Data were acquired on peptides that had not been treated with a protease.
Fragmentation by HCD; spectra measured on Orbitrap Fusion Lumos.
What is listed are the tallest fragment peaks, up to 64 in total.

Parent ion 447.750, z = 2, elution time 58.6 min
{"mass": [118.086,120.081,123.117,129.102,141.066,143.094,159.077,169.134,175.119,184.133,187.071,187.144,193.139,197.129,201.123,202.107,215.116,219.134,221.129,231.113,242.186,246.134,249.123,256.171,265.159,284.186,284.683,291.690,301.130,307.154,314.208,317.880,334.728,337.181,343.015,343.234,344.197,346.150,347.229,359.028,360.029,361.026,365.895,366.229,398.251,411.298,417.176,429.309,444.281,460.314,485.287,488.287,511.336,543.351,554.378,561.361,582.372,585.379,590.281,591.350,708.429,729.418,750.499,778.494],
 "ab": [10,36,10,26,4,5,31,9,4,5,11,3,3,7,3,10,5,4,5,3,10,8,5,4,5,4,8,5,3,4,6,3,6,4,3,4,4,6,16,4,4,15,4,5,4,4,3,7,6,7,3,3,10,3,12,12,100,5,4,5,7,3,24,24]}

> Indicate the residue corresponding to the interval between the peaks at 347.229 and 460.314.
The step is 113.085; leucine or isoleucine (L/I) has residue mass 113.084 and matches it.

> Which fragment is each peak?
118.086	y1 +V
219.134	y2 +T
347.229	y3 +K
460.314	y4 +I
561.361	y5 +T
708.429	y6 +F
187.071	b2 +DA
201.123	y2-18
543.351	y5-18
417.176	b4-18
159.077	a2
343.234	internal-TIK
444.281	internal-TIKT
120.081	imm(F)

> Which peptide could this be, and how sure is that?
{"DAFTIKTV": 0.99}